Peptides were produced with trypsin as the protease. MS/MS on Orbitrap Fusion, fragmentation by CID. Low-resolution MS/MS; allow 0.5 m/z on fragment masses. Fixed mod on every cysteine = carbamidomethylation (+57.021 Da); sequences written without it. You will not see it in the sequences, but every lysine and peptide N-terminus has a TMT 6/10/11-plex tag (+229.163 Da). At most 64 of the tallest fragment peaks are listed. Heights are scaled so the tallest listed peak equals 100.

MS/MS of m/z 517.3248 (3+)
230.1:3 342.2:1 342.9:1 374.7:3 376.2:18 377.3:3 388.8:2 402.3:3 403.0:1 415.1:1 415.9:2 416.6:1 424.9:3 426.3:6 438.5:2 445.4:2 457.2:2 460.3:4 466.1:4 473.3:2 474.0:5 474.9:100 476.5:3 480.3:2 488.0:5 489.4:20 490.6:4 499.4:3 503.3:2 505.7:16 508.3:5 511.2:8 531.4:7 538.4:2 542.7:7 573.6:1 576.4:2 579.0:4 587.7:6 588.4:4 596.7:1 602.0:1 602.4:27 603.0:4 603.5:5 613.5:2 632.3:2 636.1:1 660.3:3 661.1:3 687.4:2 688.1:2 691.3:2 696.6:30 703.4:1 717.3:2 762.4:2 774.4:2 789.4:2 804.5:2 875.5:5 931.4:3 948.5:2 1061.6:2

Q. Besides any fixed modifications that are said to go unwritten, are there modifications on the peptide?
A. No.

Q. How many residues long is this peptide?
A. Number of residues: 10.

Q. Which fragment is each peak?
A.
m/z 474.9: b7(2+)
m/z 602.4: y3
m/z 489.4: y2
m/z 376.2: y1
m/z 490.6: y2+i
m/z 377.3: y1+i
m/z 948.5: b7
m/z 774.4: y5

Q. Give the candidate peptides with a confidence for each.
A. RYAGVGDIIK (very high)

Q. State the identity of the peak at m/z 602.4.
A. The peak at m/z 602.4 is y3: the last 3 residues (IIK), charge 1+.

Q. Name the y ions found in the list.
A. y1, y2, y3 and y5.

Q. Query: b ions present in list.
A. b7.